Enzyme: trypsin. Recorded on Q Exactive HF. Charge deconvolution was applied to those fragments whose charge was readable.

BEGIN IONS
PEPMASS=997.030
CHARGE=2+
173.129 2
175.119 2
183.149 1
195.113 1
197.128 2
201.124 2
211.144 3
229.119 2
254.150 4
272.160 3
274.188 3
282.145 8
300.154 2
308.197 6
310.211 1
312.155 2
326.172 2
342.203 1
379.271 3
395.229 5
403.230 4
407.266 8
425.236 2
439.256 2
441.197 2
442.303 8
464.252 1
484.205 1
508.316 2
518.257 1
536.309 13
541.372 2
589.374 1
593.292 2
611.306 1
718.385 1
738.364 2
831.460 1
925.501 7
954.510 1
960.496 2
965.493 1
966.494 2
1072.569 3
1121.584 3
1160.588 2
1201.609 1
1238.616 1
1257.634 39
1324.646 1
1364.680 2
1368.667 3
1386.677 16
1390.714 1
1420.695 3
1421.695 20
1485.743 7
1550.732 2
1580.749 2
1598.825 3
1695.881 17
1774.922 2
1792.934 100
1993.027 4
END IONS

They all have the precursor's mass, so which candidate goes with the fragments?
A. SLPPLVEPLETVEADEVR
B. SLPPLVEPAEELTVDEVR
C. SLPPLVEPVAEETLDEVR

Answer: B (SLPPLVEPAEELTVDEVR). Totals of matched b and y ions: 14 for A, 16 for B and 14 for C.

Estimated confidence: 99%
Fragment matches:
- a2, 173.13
- y1, 175.12
- int LP-CO, 183.15
- int PP, 195.11
- b2, 201.12
- int LP, 211.14
- int VE, 229.12
- y2, 274.19
- int LPP, 308.20
- int PLV, 310.21
- int VEP, 326.17
- int LVE, 342.20
- b4, 395.23
- y3, 403.23
- int PPLV, 407.27
- int PLVE, 439.26
- b5, 508.32
- y4, 518.26
- int PPLVE, 536.31
- b6-H2O, 589.37
- y7, 831.46
- y8, 960.50
- y10, 1160.59
- y11, 1257.63
- y12-H2O, 1368.67
- y12, 1386.68
- y13, 1485.74
- y14, 1598.83
- y15, 1695.88
- y16-H2O, 1774.92
- y16, 1792.93